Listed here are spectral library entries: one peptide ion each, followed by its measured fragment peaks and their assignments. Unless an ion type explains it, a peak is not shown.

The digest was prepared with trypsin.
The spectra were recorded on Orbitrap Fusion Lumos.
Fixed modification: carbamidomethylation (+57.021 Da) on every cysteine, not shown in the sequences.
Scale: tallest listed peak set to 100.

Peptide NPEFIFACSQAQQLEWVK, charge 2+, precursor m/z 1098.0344
120.081	15	immonium F
147.112	13	y1
159.091	14	immonium W
195.076	42	b2-NH3
199.108	13	PE-CO internal
212.103	96	b2
227.102	39	PE internal
246.183	17	y2
323.134	20	b3-H2O
324.118	69	b3-NH3
328.163	10	QAQ internal
341.144	100	b3
371.193	10	QLE internal
374.170	56	PEF internal
432.260	30	y3
447.168	10	ACSQ internal
460.215	20	a4
471.187	61	b4-NH3
487.257	11	PEFI internal
488.212	82	b4
561.305	27	y4
584.272	30	b5-NH3
601.297	29	b5
674.388	23	y5
731.336	12	b6-NH3
785.411	16	y6-NH3
802.443	14	y6
819.407	14	b7
930.504	16	y7
1001.548	16	y8
1216.641	28	y10
1376.670	36	y11
1447.682	42	y12
1594.765	46	y13
1707.833	12	y14
Estimated confidence: firm

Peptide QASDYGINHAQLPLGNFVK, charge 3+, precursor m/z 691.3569
110.071	15	immonium H
120.081	14	immonium F
136.076	17	immonium Y
147.113	12	y1
172.108	17	a2
182.092	8	b2-H2O
183.076	9	b2-NH3
200.103	10	b2
246.181	9	y2
382.208	12	PLGN internal
384.149	8	b4-H2O
385.134	16	b4-NH3
529.278	11	PLGNF internal
564.311	18	y5
677.397	10	y6
774.450	100	y7
831.364	25	b8-H2O
887.536	20	y8
968.418	17	b9-H2O
986.434	7	b9
998.563	11	y9-NH3
1015.590	14	y9
1039.456	16	b10-H2O
1086.628	25	y10
1167.516	24	b11-H2O
1223.692	13	y11
1280.599	13	b12-H2O
1337.729	14	y12
1507.837	29	y14
1670.900	21	y15
1872.961	17	y17
Estimated confidence: firm

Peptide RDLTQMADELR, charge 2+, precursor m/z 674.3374
175.119	5	y1
272.135	1	b2
288.203	9	y2
358.159	1	DEL internal
417.245	6	y3
614.323	1	b5
665.334	2	prec-H2O 2+
816.403	1	b7
914.399	2	b8-NH3
931.429	9	b8
963.449	1	y8
1032.479	1	a9
1043.449	1	b9-NH3
1060.471	8	b9
1076.537	3	y9
1145.555	1	a10
1173.556	2	b10
1191.562	2	y10
1347.665	100	prec
Estimated confidence: firm